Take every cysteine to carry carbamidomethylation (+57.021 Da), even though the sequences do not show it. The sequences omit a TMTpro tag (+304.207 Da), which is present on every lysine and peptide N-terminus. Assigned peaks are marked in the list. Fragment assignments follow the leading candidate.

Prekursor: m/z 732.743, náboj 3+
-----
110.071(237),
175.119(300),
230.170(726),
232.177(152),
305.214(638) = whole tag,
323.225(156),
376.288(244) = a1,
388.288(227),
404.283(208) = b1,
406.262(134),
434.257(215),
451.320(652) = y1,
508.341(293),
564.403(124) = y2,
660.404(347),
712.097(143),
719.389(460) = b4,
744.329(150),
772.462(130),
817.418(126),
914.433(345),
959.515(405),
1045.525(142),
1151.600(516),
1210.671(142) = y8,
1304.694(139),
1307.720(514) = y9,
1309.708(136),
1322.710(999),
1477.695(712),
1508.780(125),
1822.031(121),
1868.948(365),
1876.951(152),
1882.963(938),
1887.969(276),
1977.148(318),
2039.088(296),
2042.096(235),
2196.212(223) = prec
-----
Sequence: VEADVAPPQVQGDLK plus a sodium ion in place of a proton (+21.982 Da), site not determined
Conf.: weak, 40%
Could also be: none in contention
Precursor neutral mass: 2195.207 Da

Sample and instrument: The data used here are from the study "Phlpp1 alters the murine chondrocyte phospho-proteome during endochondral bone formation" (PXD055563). The biological source of the sample is Mus musculus. Experimental condition: material: chondrocytes; extract: total protein (unenriched); fraction: 08. The proteins underwent trypsin digestion. Instrument used: Orbitrap Fusion Lumos.